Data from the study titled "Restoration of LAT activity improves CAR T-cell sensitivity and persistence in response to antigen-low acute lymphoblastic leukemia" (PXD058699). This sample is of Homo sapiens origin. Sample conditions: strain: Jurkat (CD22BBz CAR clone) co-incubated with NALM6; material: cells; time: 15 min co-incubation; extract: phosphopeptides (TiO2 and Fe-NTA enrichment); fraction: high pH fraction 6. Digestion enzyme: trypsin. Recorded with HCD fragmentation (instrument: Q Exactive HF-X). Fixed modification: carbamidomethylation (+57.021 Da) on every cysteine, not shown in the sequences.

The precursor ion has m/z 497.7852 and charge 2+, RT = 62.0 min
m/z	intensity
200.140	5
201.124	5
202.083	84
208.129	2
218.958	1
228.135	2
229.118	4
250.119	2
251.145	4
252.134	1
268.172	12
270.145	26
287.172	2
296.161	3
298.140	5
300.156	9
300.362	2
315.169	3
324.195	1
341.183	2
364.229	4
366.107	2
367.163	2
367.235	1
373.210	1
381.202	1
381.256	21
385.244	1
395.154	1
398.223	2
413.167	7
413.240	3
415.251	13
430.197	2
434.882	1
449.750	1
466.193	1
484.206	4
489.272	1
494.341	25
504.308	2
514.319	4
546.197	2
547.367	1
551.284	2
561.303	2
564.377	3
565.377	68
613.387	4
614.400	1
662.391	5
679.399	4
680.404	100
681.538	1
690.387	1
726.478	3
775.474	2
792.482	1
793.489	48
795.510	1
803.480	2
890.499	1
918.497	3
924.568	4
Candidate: SNIDALLSR[Label:13C(6)]
Chance of being right: 0.99
Runners-up: n/a
Calculated mass: 993.5550 Da; Precursor error: +0.8 ppm; Cleavages seen: 6 of 8; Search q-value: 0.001; Source protein: RNA-binding protein Raly (RALY, Q9UKM9)
Assignments: 268.172 (y2) | 381.256 (y3) | 494.341 (y4) | 565.377 (y5) | 680.404 (y6) | 793.489 (y7) | 202.083 (b2) | 315.169 (b3) | 430.197 (b4) | 251.145 (y2-NH3) | 364.229 (y3-NH3) | 547.367 (y5-H2O) | 662.391 (y6-H2O) | 775.474 (y7-H2O) | 890.499 (y8-NH3) | 298.140 (b3-NH3) | 413.167 (b4-NH3) | 484.206 (b5-NH3) | 287.172 (a3) | 489.272 (prec-NH3 2+) | 200.140 (internal NI-CO) | 201.124 (internal LS) | 228.135 (internal NI) | 229.118 (internal ID) | 300.156 (internal IDA) | 385.244 (internal ALLS) | 413.240 (internal IDAL)